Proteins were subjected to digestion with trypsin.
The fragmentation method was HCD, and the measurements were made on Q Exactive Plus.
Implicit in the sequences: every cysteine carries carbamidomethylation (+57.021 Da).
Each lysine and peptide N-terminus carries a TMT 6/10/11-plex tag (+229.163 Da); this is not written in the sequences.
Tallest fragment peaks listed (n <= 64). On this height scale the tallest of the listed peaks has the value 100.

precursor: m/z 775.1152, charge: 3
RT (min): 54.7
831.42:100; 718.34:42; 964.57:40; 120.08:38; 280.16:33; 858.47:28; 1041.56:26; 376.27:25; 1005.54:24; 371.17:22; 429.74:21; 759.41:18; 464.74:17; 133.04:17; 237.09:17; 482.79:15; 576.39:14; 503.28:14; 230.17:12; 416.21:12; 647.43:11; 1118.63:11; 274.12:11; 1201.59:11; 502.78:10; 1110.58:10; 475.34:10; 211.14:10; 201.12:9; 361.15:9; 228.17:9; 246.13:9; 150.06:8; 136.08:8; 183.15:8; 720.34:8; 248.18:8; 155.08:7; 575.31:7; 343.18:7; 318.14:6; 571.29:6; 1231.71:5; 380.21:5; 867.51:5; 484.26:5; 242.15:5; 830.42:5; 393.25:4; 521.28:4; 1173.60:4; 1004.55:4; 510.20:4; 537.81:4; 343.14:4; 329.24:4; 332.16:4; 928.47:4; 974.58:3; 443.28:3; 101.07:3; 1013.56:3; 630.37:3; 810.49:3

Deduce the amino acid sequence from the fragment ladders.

Since the precursor at m/z 775.1152 has charge 3+, its neutral mass is 2322.324 Da.

Beginning at water plus a proton (19.018), read the y ions from the C-terminus:
y1 376.27: +357.25 = K(+229.16)
y2 475.34: +99.07 = V
y3 576.39: +101.05 = T
y4 647.43: +71.04 = A
y5 810.49: +163.06 = Y
y6 867.51: +57.02 = G
y7 964.57: +97.06 = P
Delta mass, final y ion to intact peptide (MH+): 1358.76 = an unresolved gap

Start at 1.007 (a proton) and follow the b series from the N-terminus:
b 630.37: +629.36 = an unresolved gap
b 759.41: +129.04 = E
b 858.47: +99.06 = V
b 1005.54: +147.07 = F
b 1118.63: +113.09 = L/I
b 1231.71: +113.08 = L/I

The complement of y 964.57 lies 128.06 from b 1231.71: Q

Partial sequence: (629.36 Da)EVFLLQPGYATVK. Read L as L or I.

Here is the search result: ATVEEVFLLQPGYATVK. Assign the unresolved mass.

- (tmt)-ATVE: calculated 629.359, observed 629.36
The whole peptide comes to 2322.324 Da, against 2322.324 measured.

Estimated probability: 99%
Marked peaks:
  101.07 Imm-Q
  120.08 Imm-F
  136.08 Imm-Y
  230.17 intact tag
  318.14 internal PGY
  376.27 y1
  475.34 y2
  482.79 y7++
  537.81 y8-H2O++
  576.39 y3
  630.37 b4
  647.43 y4
  759.41 b5
  810.49 y5
  858.47 b6
  867.51 y6
  964.57 y7
  1005.54 b7
  1118.63 b8
  1231.71 b9